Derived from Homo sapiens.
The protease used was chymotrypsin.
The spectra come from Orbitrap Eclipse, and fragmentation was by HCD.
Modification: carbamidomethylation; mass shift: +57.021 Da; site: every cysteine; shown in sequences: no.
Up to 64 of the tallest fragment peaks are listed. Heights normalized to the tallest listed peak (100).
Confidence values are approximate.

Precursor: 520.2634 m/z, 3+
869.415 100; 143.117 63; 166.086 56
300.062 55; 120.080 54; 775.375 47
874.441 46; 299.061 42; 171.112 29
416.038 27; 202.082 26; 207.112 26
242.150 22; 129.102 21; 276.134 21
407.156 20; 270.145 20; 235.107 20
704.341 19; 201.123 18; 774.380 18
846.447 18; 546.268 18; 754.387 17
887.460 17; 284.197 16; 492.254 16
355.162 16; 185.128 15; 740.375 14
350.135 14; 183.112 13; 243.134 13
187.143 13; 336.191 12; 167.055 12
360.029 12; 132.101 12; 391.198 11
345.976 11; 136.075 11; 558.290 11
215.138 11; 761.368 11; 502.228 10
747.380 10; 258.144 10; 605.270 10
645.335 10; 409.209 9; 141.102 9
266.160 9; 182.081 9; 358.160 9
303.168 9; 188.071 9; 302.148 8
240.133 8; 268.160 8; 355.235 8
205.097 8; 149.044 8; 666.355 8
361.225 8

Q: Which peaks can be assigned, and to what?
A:
mz,ion
166.09,y1 +F
409.21,y3 +KD
546.27,y4 +H
645.34,y5 +V
774.38,y6 +E
887.46,y7 +L
558.29,y9^2 +DI
202.08,b2 +SN
391.20,y3-18
120.08,imm(F)

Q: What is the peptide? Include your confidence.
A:
1. SNIEDILEVHKDF: 99%

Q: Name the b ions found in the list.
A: b2.

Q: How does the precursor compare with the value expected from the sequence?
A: The calculated m/z comes out at 520.2631, for an error of +0.6 ppm.